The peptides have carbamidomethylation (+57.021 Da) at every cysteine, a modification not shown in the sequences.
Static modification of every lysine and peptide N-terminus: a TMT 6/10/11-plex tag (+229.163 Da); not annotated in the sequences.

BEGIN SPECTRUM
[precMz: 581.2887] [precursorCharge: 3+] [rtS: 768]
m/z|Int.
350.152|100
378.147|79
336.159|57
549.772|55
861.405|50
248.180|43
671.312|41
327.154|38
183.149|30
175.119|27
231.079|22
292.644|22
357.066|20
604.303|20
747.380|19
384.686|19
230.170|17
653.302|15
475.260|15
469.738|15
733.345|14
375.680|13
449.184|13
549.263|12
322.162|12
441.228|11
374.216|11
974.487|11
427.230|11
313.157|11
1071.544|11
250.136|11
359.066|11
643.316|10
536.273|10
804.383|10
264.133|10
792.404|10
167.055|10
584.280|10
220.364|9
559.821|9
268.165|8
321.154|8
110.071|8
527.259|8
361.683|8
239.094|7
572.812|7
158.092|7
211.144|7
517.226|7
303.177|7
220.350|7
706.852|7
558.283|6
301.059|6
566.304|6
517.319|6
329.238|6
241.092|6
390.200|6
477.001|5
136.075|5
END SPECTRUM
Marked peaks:
y1+ +R: 175.119
y3+ +GA: 303.177
y4+ +A: 374.216
y5+ +T: 475.260
y6+ +E: 604.303
y7+ +E: 733.345
y8+ +A: 804.383
y9+ +G: 861.405
y10+ +L: 974.487
y11+ +P: 1071.544
y11++: 536.273
b1+ +C: 390.200
b2+ +H: 527.259
b2++: 264.133
b3+ +G: 584.280
b3++: 292.644
b4+ +S: 671.312
b4++: 336.159
b5++ +P: 384.686
b6++ +L: 441.228
b7++ +G: 469.738
y1-NH3+: 158.092
b4-H2O+: 653.302
b4-H2O++: 327.154
b5-H2O++: 375.680
a4+: 643.316
PL-CO internal: 183.149
PL internal: 211.144
PLG internal: 268.165
imm H: 110.071
intact tag: 230.170
Best match: CHGSPLGAEETAGAR
Chance of being right: 0.99
Other possibilities: none
Modified residues: only the fixed ones | Elemental formula: C68[13C]4H117N22[15N]O25S | Precursor error: +1.5 ppm | Explained intensity: 49% | Protein: Transketolase (tkt, A0ABX6NI42) | Protein's organism: Oceanidesulfovibrio marinus

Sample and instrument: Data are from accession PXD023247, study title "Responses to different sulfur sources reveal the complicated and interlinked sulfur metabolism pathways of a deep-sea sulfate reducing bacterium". Derived from Oceanidesulfovibrio marinus. Sample details: run type: fraction series; strain: CS1; material: cells. The digestion used trypsin. Instrument and fragmentation method: Q Exactive Plus, HCD.